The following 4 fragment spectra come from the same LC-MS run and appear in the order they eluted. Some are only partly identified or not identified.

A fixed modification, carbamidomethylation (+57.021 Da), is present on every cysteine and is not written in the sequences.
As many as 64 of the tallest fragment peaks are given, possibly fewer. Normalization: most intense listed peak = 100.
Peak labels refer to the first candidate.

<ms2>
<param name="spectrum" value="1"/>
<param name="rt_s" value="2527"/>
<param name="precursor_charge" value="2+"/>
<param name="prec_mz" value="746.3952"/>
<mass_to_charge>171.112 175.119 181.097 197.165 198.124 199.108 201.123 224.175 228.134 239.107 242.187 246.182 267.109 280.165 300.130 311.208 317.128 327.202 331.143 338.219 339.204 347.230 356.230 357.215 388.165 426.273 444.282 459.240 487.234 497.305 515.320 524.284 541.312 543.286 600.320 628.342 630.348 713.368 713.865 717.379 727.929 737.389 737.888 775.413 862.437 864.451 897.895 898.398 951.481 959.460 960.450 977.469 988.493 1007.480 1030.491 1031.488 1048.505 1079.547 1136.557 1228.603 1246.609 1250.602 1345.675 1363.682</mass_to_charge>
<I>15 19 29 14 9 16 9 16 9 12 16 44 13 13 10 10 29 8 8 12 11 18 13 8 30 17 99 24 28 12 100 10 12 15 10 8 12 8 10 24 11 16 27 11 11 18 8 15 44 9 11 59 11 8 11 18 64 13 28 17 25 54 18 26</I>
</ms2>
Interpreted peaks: 171.11 is int PT-CO | 181.10 is int PT-H2O | 199.11 is int PT | 201.12 is int TV | 224.18 is b2-H2O | 228.13 is int LN | 242.19 is b2 | 246.18 is y2 | 300.13 is int NGQ | 338.22 is b3-H2O | 339.20 is b3-NH3 | 347.23 is y3 | 356.23 is b3 | 426.27 is y4-H2O | 444.28 is y4 | 497.31 is y5-H2O | 515.32 is y5 | 524.28 is b5-NH3 | 541.31 is b5 | 628.34 is b6 | 630.35 is y6 | 717.38 is y7 | 737.39 is prec-H2O^2 | 737.89 is prec-NH3^2 | 775.41 is b7 | 862.44 is b8 | 864.45 is y8 | 951.48 is y9 | 959.46 is b9-H2O | 960.45 is b9-NH3 | 977.47 is b9 | 1030.49 is b10-H2O | 1031.49 is b10-NH3 | 1048.51 is b10 | 1079.55 is y10 | 1136.56 is y11 | 1228.60 is b12-H2O | 1246.61 is b12 | 1250.60 is y12 | 1345.68 is b13 | 1363.68 is y13
Putative peptide: KLNGQSFSDAPTVK
Estimated confidence: 99%
Runners-up: -

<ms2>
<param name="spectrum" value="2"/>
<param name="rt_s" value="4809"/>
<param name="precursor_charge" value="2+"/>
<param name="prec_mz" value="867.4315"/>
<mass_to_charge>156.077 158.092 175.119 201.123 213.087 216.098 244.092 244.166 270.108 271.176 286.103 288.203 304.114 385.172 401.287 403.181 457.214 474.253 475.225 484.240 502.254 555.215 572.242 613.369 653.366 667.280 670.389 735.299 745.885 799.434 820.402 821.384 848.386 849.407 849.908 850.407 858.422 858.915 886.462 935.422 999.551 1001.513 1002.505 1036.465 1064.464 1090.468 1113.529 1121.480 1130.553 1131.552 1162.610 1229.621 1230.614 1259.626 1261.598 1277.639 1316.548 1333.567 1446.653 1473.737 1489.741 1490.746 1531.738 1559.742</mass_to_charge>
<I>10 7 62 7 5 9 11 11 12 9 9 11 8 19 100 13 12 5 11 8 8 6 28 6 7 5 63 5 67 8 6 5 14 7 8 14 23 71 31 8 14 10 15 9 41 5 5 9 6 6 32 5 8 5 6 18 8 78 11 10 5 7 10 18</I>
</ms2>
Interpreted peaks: 158.09 is y1-NH3 | 175.12 is y1 | 201.12 is int LS | 213.09 is int PD | 216.10 is a2 | 244.09 is b2 | 270.11 is int GPD | 271.18 is y2-NH3 | 288.20 is y2 | 401.29 is y3 | 457.21 is b4 | 555.22 is b5-NH3 | 572.24 is b5 | 613.37 is y5 | 653.37 is y6-NH3 | 667.28 is b12^2 | 670.39 is y6 | 735.30 is b6 | 745.89 is y13^2 | 799.43 is y7 | 848.39 is b7 | 858.42 is prec-H2O^2 | 858.92 is prec-NH3^2 | 886.46 is y8 | 935.42 is b8 | 999.55 is y9 | 1036.47 is a9 | 1064.46 is b9 | 1121.48 is b10 | 1162.61 is y10 | 1259.63 is y11-H2O | 1277.64 is y11 | 1316.55 is b12-NH3 | 1333.57 is b12 | 1446.65 is b13 | 1473.74 is y13-NH3 | 1531.74 is a14 | 1559.74 is b14
Putative peptide: NEGRDYLSQ(+0.98)GPDILR
Estimated confidence: 99%
Runners-up: -

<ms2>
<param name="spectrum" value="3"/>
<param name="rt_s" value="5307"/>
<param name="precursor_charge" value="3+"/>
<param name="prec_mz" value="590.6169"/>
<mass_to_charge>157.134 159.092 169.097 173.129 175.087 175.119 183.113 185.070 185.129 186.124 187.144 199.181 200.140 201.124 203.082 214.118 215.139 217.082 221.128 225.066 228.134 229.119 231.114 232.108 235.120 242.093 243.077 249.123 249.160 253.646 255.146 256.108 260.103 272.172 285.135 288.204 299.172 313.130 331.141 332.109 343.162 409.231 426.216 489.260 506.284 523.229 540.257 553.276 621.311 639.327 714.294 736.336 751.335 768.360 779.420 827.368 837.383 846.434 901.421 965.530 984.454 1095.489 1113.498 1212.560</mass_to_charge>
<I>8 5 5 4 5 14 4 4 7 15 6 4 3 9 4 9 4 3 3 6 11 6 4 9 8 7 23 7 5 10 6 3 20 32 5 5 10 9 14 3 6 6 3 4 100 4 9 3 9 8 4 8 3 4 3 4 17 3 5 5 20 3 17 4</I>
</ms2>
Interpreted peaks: 157.13 is int AL-CO | 159.09 is Imm-W | 175.12 is y1 | 185.13 is int AL | 186.12 is int NV-CO | 200.14 is int LN-CO | 201.12 is int VE-CO | 214.12 is int NV | 217.08 is int TD | 221.13 is int FT-CO | 228.13 is int LN | 229.12 is int VE | 231.11 is int FT-H2O | 232.11 is a2 | 235.12 is int PH | 242.09 is b2-H2O | 249.12 is int FT | 253.65 is y4^2 | 255.15 is y2-NH3 | 260.10 is b2 | 272.17 is y2 | 299.17 is int ALN | 313.13 is b3-H2O | 331.14 is b3 | 332.11 is int TDD | 343.16 is int NVE | 409.23 is y3 | 426.22 is b4-H2O | 489.26 is y4-NH3 | 506.28 is y4 | 540.26 is b5-H2O | 621.31 is y5 | 639.33 is b6-H2O | 736.34 is y6 | 837.38 is y7 | 984.45 is y8 | 1095.49 is y9-H2O | 1113.50 is y9 | 1212.56 is y10
Putative peptide: GW(+15.99)ALNVEFTDDPHPR
Estimated confidence: 75%
Runners-up: none of these (25%)

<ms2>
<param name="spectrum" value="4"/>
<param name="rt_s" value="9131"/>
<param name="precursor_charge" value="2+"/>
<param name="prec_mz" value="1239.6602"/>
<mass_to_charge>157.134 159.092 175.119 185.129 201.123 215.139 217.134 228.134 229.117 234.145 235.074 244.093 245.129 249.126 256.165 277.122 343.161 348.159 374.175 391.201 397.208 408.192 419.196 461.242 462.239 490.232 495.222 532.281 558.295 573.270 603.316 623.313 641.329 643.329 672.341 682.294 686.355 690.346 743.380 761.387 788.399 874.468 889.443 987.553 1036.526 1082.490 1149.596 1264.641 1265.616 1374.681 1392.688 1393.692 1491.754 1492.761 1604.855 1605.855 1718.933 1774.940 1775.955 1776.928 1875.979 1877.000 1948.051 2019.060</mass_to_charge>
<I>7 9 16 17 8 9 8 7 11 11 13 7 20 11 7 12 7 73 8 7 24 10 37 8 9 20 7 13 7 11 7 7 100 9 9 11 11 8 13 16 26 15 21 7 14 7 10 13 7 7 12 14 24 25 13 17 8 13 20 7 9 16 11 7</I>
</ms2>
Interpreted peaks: 157.13 is a2 | 185.13 is b2 | 201.12 is int DL-CO | 217.13 is int FP-CO | 228.13 is int VQ | 229.12 is int DL | 234.15 is y2 | 235.07 is int AM(+31.99) | 244.09 is int QD | 245.13 is int FP | 249.13 is int M(+31.99)L-CO | 256.17 is int LAA | 277.12 is int M(+31.99)L | 343.16 is int VQD | 348.16 is b3 | 397.21 is y3 | 408.19 is int PFY | 419.20 is int AM(+31.99)LA | 461.24 is b4 | 495.22 is int PFYS | 532.28 is b5 | 603.32 is b6 | 623.31 is y5-H2O | 641.33 is y5 | 686.36 is b7-H2O | 743.38 is b8-H2O | 761.39 is b8 | 788.40 is y6 | 874.47 is b9 | 889.44 is y7 | 987.55 is b10 | 1149.60 is y9 | 1374.68 is y11-H2O | 1392.69 is y11 | 1393.69 is y11 iso1 | 1491.75 is y12 | 1492.76 is y12 iso1 | 1774.94 is y15 | 1775.96 is y15 iso1 | 1875.98 is y16
Putative peptide: IAM(+31.99)LAATGLIVQDLFTFPFYSK
Estimated confidence: 90%
Runners-up: -

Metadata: Protease: trypsin. MS instrument: Q Exactive.